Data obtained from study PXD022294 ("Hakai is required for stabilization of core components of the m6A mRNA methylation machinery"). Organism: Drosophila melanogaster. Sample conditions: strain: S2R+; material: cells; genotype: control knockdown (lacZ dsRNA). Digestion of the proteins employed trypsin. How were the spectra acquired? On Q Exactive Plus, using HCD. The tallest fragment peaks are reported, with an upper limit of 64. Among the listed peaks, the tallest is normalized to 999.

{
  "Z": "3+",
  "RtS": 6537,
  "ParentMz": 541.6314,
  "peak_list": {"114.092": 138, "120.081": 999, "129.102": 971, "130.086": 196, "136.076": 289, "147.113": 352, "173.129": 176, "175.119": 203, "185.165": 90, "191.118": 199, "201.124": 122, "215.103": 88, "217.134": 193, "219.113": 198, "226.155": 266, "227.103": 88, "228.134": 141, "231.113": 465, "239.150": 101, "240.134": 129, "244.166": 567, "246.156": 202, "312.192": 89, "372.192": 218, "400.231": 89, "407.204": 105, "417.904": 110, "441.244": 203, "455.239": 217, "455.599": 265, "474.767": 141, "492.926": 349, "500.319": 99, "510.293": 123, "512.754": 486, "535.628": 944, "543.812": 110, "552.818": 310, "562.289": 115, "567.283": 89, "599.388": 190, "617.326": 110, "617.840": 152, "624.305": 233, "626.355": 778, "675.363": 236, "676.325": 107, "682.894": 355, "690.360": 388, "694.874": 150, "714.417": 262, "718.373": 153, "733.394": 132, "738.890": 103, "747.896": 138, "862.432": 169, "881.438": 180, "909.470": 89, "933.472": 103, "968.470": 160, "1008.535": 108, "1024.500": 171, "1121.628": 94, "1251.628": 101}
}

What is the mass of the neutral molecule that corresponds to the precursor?
Subtract 1.00728 from the m/z and multiply the result by 3: 1621.872 Da.

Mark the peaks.
147.113  y1 +K
244.166  y2 +P
500.319  y4 +QK
599.388  y5 +V
714.417  y6 +D
474.767  y8²⁺ +PH
552.818  y9²⁺ +R
626.355  y10²⁺ +F
417.904  y10³⁺
682.894  y11²⁺ +L
455.599  y11³⁺
372.192  b3 +[-17.0265]-QFL
675.363  b5 +FR
909.470  b7 +PH
455.239  b7²⁺
1024.500  b8 +D
512.754  b8²⁺
562.289  b9²⁺ +V
1251.628  b10 +Q
690.360  b11²⁺ +K
738.890  b12²⁺ +P
129.102  y1-H2O
130.086  y1-NH3
226.155  y2-H2O
543.812  y9-H2O²⁺
617.840  y10-NH3²⁺
231.113  a2
535.628  p-H2O³⁺
215.103  internal-DV
228.134  internal-VQ
120.081  imm. F

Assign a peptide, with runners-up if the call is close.
[-17.0265]-QFLFRPHDVQKPK
ID confidence: very high, 99%